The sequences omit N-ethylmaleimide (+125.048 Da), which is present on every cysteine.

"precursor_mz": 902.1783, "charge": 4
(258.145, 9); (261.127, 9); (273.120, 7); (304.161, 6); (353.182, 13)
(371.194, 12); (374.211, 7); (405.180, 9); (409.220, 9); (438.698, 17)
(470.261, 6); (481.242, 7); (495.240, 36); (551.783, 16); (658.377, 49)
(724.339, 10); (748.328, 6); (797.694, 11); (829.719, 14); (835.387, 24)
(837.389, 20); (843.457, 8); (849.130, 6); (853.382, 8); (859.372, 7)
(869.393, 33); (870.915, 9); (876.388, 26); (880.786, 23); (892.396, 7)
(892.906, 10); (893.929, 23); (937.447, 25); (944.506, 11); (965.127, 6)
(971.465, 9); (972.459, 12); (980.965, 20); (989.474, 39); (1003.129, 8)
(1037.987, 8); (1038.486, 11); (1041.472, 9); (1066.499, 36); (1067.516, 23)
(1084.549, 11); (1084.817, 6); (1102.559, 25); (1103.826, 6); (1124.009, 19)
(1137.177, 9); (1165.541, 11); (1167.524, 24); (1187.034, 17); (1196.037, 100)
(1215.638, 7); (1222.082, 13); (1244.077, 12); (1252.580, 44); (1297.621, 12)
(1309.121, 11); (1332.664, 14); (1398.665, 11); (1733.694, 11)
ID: SLGM[+15.9949]SQQQLLLGSDGNSSISSSSGDRHSDPTLEAK
Probability: 0.90
Other contenders: none
Mods: oxidation on M4
Chemical formula: C145H241N45O60S
Theoretical neutral mass: 3604.6911 Da
Matched intensity: 57%
Cleavages seen: 16 of 34
Stretches of unproven order: S1-G3, S5-Q7, S20-D29, P30-K35
Peak assignments: 258.145 = b3, 405.180 = b4, 658.377 = y6, 748.328 = b7, 797.694 = y24(3+), 835.387 = y25(3+), 837.389 = y16(2+), 876.388 = b8, 893.929 = y17(2+), 937.447 = y18(2+), 971.465 = b9-H2O, 980.965 = y19(2+), 989.474 = b9, 1037.987 = y20(2+), 1038.486 = y20(2+)+i, 1066.499 = y21(2+), 1084.549 = b10-H2O, 1102.559 = b10, 1124.009 = y22(2+), 1167.524 = y23(2+), 1187.034 = y24-H2O(2+), 1196.037 = y24(2+), 1215.638 = b11, 1244.077 = y25-NH3(2+), 1252.580 = y25(2+), 1309.121 = y26(2+)

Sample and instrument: This one is from Drosophila melanogaster. The sample: strain: S2R+; material: cells; genotype: control knockdown (lacZ dsRNA). Proteolytic enzyme: trypsin. MS instrument: Q Exactive Plus | fragmentation: HCD.